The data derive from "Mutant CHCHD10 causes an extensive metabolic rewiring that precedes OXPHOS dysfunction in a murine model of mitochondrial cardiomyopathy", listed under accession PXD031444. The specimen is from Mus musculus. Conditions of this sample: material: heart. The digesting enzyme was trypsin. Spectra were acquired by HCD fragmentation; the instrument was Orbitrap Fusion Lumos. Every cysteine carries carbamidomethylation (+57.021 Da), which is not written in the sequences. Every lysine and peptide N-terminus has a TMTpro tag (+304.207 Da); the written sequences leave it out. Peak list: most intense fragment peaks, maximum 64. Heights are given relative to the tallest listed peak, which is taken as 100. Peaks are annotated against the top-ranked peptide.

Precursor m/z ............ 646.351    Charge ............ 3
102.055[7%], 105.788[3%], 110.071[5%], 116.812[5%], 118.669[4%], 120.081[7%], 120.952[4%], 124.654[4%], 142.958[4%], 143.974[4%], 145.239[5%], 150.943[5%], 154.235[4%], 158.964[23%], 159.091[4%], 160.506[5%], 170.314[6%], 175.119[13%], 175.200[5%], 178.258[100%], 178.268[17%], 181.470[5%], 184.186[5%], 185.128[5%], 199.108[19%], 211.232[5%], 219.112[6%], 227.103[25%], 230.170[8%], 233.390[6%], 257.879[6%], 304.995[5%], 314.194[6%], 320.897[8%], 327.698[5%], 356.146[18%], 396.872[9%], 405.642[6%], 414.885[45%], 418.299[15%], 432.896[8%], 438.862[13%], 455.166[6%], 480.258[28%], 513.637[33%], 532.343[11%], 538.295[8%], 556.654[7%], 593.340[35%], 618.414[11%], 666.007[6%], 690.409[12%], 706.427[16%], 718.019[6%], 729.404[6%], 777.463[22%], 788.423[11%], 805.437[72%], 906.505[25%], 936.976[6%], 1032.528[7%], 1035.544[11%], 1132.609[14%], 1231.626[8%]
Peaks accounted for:
102.055	imm E
120.081	imm F
175.119	y1
356.146	internal PEE
418.299	b1
480.258	y4
532.343	b2
593.340	y5
690.409	b4
706.427	y6
777.463	y7
805.437	b5
906.505	y8
1035.544	y9
1132.609	y10
1231.626	b9
Potential peptides:
- LNGTDPEEAILSAFR (firm, 99%)
Modified residues: only the fixed ones
Elemental formula: C79[13C]7H138N20[15N]2O28
Backbone bonds with an ion: 11 of 14
From protein: Myosin regulatory light chain 2, atrial isoform (Myl7, Q9QVP4)
Measured neutral mass: 1936.031 Da
Order not shown by the fragments: G3-T4, S12-F14